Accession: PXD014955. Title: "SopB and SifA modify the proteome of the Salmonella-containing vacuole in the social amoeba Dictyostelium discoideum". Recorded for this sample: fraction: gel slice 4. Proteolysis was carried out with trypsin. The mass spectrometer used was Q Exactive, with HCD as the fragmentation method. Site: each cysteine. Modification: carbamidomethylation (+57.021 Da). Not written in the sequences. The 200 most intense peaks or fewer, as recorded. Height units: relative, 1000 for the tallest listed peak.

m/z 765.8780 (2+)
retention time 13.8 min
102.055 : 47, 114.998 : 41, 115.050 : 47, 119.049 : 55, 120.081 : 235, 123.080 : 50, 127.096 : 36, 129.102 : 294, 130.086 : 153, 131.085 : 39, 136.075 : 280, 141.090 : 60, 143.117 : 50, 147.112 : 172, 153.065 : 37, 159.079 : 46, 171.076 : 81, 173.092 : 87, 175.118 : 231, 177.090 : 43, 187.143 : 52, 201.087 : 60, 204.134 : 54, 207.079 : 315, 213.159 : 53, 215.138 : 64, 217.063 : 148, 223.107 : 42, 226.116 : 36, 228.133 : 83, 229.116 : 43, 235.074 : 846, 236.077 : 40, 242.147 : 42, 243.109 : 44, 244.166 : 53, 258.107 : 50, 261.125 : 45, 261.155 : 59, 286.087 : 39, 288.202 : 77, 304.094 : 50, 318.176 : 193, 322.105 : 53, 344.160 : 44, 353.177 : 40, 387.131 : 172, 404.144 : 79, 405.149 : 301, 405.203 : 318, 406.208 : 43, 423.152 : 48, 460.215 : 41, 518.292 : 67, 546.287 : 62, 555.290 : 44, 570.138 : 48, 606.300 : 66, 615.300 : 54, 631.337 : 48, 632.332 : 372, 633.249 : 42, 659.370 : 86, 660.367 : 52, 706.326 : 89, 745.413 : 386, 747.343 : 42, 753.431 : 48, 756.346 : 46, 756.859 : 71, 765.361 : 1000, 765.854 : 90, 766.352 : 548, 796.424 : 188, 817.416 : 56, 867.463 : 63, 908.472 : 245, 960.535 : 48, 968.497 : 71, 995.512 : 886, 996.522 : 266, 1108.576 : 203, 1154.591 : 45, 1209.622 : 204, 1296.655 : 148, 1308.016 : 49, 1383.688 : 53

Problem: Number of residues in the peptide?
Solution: Peptide length = 14 residues.

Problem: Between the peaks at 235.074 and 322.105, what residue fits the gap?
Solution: The residue matching the gap of 87.031 is serine (S), residue mass 87.032.

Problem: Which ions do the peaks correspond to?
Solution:
* 147.112 = y1+
* 261.155 = y2+
* 318.176 = y3+
* 405.203 = y4+
* 518.292 = y5+
* 632.332 = y6+
* 745.413 = y7+
* 908.472 = y8+
* 995.512 = y9+
* 1296.655 = y12+
* 1383.688 = y13+
* 235.074 = b2+
* 322.105 = b3+
* 423.152 = b4+
* 129.102 = y1-H2O+
* 130.086 = y1-NH3+
* 615.300 = y6-NH3+
* 546.287 = y10-NH3++
* 171.076 = b2-CH4SO+
* 217.063 = b2-H2O+
* 258.107 = b3-CH4SO+
* 304.094 = b3-H2O+
* 207.079 = a2+
* 756.859 = precursor-H2O++
* 187.143 = TL-CO internal
* 215.138 = TL internal
* 228.133 = LN internal
* 136.075 = imm. Y
* 236.077 = b2+ isotope
* 406.208 = y4+ isotope
* 996.522 = y9+ isotope

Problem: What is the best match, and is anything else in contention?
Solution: M(+15.99)SSTLSYLNLSGNK
How sure: 99%
Runners-up: nothing close

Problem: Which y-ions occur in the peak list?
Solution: y1, y2, y3, y4, y5, y6, y7, y8, y9, y12 and y13.